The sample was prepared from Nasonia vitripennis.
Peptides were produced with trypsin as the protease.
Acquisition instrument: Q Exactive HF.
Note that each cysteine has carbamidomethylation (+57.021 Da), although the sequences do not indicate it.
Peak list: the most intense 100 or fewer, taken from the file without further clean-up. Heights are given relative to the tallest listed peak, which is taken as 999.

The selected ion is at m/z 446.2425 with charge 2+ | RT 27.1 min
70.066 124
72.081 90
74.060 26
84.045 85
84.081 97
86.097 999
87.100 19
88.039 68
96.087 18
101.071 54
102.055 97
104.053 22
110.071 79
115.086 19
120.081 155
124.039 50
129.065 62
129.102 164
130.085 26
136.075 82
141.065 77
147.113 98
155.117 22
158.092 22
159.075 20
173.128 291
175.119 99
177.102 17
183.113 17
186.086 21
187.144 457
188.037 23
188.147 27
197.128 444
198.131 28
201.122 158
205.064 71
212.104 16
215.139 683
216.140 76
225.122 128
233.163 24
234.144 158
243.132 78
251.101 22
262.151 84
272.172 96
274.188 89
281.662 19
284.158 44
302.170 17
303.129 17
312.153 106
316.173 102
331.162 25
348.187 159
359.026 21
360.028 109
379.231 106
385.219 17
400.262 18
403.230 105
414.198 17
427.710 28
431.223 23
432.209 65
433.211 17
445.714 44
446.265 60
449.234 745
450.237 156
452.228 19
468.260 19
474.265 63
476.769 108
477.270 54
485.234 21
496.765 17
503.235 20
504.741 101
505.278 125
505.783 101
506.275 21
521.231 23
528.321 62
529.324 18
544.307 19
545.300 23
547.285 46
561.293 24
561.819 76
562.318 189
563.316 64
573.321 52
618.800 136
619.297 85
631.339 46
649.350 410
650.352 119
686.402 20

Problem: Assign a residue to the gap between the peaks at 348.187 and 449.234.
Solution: The distance between the peaks is 101.047, which fits the residue mass of threonine (T), 101.048.

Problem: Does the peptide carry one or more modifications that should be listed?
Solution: No modifications to list.

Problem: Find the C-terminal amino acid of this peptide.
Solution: That is lysine (K).

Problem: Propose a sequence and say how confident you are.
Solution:
1. ELSLTNSK (prob. 0.99)

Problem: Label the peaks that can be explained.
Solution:
- L/I immonium, 86.097
- y4, 449.234
- a2, 215.139
- y6, 649.350
- internal LS-CO, 173.128
- y5, 562.318
- y1-H2O, 129.102
- y3, 348.187
- internal LS, 201.122
- y2, 234.144
- y4 13C, 450.237
- y4++, 225.122
- y6 13C, 650.352
- b3-H2O, 312.153
- y6-H2O++, 316.173
- y1, 147.113
- a1, 102.055
- K-NH3 immonium, 84.081
- E-H2O immonium, 84.045
- b2, 243.132
- a2 13C, 216.140
- y4-NH3, 432.209
- y6-H2O, 631.339
- y1-NH3, 130.085
- T immonium, 74.060
- y3-NH3, 331.162
- y4-H2O, 431.223
- L/I immonium 13C, 87.100
- y5-H2O, 544.307
- y5++, 281.662
- a3, 302.170
- y4-NH3 13C, 433.211
- internal TNS, 303.129
- internal LS-H2O, 183.113